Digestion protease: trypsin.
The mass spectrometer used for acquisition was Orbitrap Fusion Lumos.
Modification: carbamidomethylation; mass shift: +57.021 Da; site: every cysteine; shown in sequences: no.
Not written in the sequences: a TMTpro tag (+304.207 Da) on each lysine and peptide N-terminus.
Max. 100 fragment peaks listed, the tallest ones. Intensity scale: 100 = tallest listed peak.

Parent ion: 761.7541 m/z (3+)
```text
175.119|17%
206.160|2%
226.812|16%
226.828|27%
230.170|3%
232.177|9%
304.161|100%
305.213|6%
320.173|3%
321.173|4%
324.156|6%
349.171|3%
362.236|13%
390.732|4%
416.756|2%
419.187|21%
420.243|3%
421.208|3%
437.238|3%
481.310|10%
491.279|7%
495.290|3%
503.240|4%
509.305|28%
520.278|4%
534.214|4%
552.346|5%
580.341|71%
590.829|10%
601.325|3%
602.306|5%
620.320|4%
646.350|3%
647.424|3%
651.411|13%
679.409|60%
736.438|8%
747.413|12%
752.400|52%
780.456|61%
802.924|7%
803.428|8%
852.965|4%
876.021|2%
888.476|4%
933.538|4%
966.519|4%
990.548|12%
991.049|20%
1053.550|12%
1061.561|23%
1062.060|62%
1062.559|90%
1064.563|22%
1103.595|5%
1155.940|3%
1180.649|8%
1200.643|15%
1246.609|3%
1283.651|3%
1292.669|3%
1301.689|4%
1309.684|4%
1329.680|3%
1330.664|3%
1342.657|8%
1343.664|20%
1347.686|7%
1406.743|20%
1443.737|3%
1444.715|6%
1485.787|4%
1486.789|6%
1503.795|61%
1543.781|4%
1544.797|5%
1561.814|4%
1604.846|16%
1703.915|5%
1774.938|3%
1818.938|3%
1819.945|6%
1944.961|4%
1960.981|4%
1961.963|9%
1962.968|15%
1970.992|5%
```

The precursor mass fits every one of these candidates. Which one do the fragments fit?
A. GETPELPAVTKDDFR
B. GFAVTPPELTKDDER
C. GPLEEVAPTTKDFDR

B, that is, GFAVTPPELTKDDER.

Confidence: 99%
Labelled peaks: 304.161 = y2, 580.341 = b3, 1503.795 = y10, 780.456 = b5, 679.409 = b4, 752.400 = y10²⁺, 509.305 = b2, 419.187 = y3, 991.049 = b13²⁺+i, 1406.743 = y9, 175.119 = y1, 1604.846 = y11, 362.236 = b1, 651.411 = a4, 990.548 = b13²⁺, 481.310 = a2, 590.829 = y7²⁺, 803.428 = y11²⁺+i, 1180.649 = y7, 802.924 = y11²⁺, 1486.789 = y10-H2O+i, 305.213 = tag ion, 324.156 = int(PPE), 1703.915 = y12, 552.346 = a3, 1103.595 = b8, 1485.787 = y10-H2O, 1309.684 = y8, 534.214 = y4, 966.519 = y5, 646.350 = y8-H2O²⁺, 437.238 = int(PPEL), 1292.669 = y8-NH3, 1774.938 = y13